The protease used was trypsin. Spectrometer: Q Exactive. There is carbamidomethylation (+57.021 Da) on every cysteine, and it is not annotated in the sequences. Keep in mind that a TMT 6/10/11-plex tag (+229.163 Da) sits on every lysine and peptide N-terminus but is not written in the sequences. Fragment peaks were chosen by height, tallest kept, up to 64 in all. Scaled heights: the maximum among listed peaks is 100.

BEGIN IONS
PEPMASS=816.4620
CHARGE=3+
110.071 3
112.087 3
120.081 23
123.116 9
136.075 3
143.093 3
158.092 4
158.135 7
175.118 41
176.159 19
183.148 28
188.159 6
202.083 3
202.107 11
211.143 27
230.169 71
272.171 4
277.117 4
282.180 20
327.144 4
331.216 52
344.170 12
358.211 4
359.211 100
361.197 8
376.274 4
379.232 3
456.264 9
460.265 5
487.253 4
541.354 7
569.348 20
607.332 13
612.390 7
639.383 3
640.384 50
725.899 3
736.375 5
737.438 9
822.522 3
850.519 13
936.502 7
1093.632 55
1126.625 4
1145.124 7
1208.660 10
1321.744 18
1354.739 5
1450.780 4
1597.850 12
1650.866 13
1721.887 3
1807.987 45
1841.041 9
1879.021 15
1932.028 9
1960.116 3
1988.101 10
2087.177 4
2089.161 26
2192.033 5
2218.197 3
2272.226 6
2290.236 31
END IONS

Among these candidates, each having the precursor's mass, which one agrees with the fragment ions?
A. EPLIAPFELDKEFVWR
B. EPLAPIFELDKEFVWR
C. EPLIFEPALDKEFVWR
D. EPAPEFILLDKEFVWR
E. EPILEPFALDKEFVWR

Option B: EPLAPIFELDKEFVWR. A count of matched b and y ions gives 22 for A, 25 for B, 18 for C, 16 for D and 18 for E.

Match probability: 99%
Peak identities:
112.09: R-NH3 immonium
120.08: F immonium
158.09: y1-NH3
175.12: y1
183.15: internal-PL-CO
211.14: internal-PL
230.17: cleaved tag
277.12: internal-FE
282.18: internal-PLA
331.22: a1
344.17: y2-NH3
358.21: internal-PIF
359.21: b1
361.20: y2
379.23: internal-PLAP
456.26: b2
460.27: y3
487.25: internal-PIFE
541.35: a3
569.35: b3
607.33: y4
612.39: a4
639.38: internal-PLAPIF
640.38: b4
725.90: y9²⁺
736.38: y5
737.44: b5
822.52: a6
850.52: b6
1093.63: y6
1126.63: b8
1208.66: y7
1321.74: y8
1354.74: b10
1450.78: y9
1597.85: y10
1807.99: y12
1841.04: b12
1879.02: y13
1960.12: a13
1988.10: b13
2087.18: b14
2089.16: y15